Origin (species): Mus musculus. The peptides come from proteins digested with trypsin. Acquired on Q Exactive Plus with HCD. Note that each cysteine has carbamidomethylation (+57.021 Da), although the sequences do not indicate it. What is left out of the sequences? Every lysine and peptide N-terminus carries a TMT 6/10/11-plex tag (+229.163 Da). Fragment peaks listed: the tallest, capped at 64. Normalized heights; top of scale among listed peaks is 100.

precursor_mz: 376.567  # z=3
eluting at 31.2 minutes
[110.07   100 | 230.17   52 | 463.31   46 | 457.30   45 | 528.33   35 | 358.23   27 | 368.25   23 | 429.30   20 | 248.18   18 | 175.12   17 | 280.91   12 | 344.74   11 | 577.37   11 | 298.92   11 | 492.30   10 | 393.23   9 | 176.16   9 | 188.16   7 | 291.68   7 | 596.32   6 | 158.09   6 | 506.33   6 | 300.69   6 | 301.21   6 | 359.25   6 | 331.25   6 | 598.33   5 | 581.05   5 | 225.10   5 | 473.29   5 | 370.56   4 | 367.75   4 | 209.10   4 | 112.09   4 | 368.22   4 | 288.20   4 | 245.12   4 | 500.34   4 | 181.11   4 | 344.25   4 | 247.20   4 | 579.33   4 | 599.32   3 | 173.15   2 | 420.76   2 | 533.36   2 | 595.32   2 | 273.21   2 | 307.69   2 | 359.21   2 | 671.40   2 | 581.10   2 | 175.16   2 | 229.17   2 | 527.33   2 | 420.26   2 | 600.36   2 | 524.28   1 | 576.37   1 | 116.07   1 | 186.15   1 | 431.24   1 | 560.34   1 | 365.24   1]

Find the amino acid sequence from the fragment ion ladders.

Precursor neutral mass is 1126.679 Da (m/z 376.567, charge state 3+).

With water plus a proton (19.018) as the starting point, the y ladder from the C-terminus reads:
y2 463.31: +444.29 = maybe K(+229.16) + S; order not shown
y3 600.36: +137.05 = H
y4 671.40: +71.04 = A
Delta mass, final y ion to intact peptide (MH+): 456.29 = maybe A + R, or L/I + N, or Q + V, after taking off the terminal +229.16; order not shown

We read the b series from the N-terminus, starting from a proton (1.007):
b1 301.21: +300.20 = A with the terminal +229.16
b2 358.23: +57.02 = G
b3 457.30: +99.07 = V
b4 528.33: +71.03 = A
From the final b ion to the whole peptide (MH+ minus water): 581.35 = a stretch that the mass alone does not identify

Partial sequence: AGVAH<gap 444.29>.

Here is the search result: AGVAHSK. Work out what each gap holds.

SK(+229.16) accounts for the 444.29 gap (calc. 444.290).
Total: 1126.686 Da calculated, 1126.679 Da from the precursor.

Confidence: 0.90
Ion assignments: y2 = 463.31, y3 = 600.36, y3^2 = 300.69, y4 = 671.40, b1 = 301.21, b2 = 358.23, b3 = 457.30, b4 = 528.33, y1-NH3 = 359.25, y3-H2O^2 = 291.68, a1 = 273.21, a3 = 429.30, a4 = 500.34, p-H2O^3 = 370.56, int. AH-CO = 181.11, int. AH = 209.10, int. HS = 225.10, Imm-H = 110.07, cleaved tag = 230.17